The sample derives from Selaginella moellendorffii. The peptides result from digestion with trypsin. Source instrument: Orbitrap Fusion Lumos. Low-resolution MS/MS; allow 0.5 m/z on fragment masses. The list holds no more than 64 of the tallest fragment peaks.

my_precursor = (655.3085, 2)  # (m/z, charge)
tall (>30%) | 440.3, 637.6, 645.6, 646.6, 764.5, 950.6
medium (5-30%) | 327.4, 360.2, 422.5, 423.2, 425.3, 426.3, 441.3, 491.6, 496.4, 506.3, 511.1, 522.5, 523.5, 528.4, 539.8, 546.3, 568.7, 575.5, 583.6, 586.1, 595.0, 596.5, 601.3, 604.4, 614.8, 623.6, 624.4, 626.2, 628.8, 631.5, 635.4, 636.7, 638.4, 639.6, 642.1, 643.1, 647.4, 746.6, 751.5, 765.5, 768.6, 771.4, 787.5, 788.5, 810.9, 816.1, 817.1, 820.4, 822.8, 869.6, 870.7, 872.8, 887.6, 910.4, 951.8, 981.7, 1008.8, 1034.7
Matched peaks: y3+ at 423.2; y4+ at 522.5; y5+ at 635.4; y6+ at 764.5; y7+ at 950.6; y9++ at 583.6; b4+ at 360.2; b5+ at 546.3; b7+ at 788.5; b8+ at 887.6; y6-H2O+ at 746.6; b5-H2O+ at 528.4; b7-NH3+ at 771.4; b8-H2O+ at 869.6; b8-NH3+ at 870.7; p-H2O++ at 646.6; y4+ isotope at 523.5; y6+ isotope at 765.5; y7+ isotope at 951.8
Suggested sequence: SGNTWEIVM(+15.99)EK
Estimated probability: 99%
Modifications: oxidation on M9 | Molecular formula: C56H88N14O20S | Mass error: +0.3 ppm | Bonds covered: 6 of 10 | Neutral mass: 1308.602 Da